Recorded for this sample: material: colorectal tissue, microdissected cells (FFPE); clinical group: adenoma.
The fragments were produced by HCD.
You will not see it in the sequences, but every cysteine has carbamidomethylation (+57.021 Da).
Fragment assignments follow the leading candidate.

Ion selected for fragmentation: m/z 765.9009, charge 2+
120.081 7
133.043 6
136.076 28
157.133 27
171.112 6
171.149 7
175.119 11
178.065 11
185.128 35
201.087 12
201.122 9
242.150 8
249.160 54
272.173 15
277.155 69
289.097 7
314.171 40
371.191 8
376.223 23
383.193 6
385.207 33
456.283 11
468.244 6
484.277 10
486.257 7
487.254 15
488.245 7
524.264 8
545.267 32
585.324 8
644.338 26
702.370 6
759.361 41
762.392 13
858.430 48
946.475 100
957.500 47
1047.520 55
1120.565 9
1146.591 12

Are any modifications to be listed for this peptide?
No reportable modification.

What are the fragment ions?
y8 946.475; y9 1047.520; b3 314.171; b2 185.128; b4 385.207; a2 157.133; y6 762.392; y10 1146.591; int(EA) 201.087; y1 175.119; a5 456.283; b5 484.277; int(VT) 201.122; b6 585.324; y9^2 524.264; F immonium 120.081; int(TPSP) 383.193; int(AV) 171.112

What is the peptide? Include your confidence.
ALEAVTPSPSFQQR - 0.99

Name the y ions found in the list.
y1, y6, y8, y9 and y10.

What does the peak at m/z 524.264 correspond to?
That peak, m/z 524.264, is y9^2: the last 9 residues (TPSPSFQQR), charge 2+.

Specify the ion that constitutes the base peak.
The peak at m/z 946.475 is y8: the last 8 residues (PSPSFQQR), charge 1+.

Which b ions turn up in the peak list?
b2, b3, b4, b5 and b6.